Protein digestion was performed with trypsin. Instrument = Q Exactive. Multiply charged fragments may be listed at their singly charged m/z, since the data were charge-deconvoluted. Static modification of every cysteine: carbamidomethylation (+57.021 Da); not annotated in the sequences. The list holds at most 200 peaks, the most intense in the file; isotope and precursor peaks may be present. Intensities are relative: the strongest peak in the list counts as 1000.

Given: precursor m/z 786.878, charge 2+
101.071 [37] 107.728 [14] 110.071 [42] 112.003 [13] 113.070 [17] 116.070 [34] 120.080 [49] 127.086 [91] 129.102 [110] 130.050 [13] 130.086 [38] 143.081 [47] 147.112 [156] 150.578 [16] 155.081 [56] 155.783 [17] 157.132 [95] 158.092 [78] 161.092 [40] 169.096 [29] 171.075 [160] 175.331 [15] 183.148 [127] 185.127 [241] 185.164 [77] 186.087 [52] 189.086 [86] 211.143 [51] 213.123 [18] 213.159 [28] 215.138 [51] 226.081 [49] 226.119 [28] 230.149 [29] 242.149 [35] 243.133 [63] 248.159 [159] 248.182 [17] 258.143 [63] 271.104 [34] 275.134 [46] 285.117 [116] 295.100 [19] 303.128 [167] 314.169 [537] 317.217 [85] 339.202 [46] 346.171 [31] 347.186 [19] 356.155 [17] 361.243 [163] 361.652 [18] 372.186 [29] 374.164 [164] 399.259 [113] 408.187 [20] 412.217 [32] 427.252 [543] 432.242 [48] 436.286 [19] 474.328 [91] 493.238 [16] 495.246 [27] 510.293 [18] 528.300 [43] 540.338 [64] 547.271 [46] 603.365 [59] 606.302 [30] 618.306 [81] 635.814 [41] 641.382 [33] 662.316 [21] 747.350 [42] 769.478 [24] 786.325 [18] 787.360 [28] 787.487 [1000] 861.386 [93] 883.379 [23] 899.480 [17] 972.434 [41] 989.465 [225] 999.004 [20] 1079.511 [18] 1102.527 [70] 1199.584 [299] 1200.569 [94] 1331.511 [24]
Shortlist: {"STNAPIQNEADN[+0.9840]GLK": "99%"}
Matched intensity: 29%
Stretches of unproven order: S1-T2, I6-Q7, G13-L14
Ions assigned: 147.112 [y1] | 317.217 [y3] | 432.242 [y4] | 547.271 [y5] | 618.306 [y6] | 747.350 [y7] | 861.386 [y8] | 1102.527 [y10] | 1199.584 [y11] | 635.814 [y12++] | 189.086 [b2] | 303.128 [b3] | 374.164 [b4] | 129.102 [y1-H2O] | 130.086 [y1-NH3] | 972.434 [y9-NH3] | 171.075 [b2-H2O] | 285.117 [b3-H2O] | 356.155 [b4-H2O] | 161.092 [a2] | 275.134 [a3] | 346.171 [a4] | 339.202 [int PIQ] | 101.071 [imm Q]